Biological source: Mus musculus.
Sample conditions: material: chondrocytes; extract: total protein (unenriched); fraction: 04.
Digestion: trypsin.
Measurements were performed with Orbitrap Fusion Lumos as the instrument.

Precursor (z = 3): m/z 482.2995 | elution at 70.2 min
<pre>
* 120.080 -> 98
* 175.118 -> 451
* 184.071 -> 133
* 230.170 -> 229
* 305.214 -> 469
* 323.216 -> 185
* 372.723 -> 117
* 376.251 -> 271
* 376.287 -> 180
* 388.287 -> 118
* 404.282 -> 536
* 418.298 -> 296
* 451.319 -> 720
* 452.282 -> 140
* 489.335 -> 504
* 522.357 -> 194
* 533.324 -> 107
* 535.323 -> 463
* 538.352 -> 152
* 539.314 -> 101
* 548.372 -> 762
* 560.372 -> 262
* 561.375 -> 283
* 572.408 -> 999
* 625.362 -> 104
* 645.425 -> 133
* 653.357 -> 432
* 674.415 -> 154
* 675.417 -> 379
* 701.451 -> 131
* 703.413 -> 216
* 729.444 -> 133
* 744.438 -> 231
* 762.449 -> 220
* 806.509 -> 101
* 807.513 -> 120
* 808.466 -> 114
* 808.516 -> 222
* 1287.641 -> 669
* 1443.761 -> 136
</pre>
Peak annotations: [(451.319, "y1 +K(tmtpro)"), (548.372, "y2 +P"), (645.425, "y3 +P"), (323.216, "y3^2"), (404.282, "b1 +(tmtpro)-V"), (535.323, "b2 +M"), (703.413, "b4 +PA"), (376.287, "a1"), (675.417, "a4"), (305.214, "cleaved tag")]
Top hit: (tmtpro)-VMPAPPPK(tmtpro)
Match confidence: 99%
Could also be: -
Mods: a TMTpro tag on the N-terminus and a TMTpro tag on K8
Chemical formula: C55[13C]14H115N11[15N]4O15S
Theoretical neutral mass: 1443.8769 Da
Precursor error: -0.2 ppm
Matched intensity: 36%
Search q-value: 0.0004
Organism: Mus musculus
Measured neutral mass: 1443.877 Da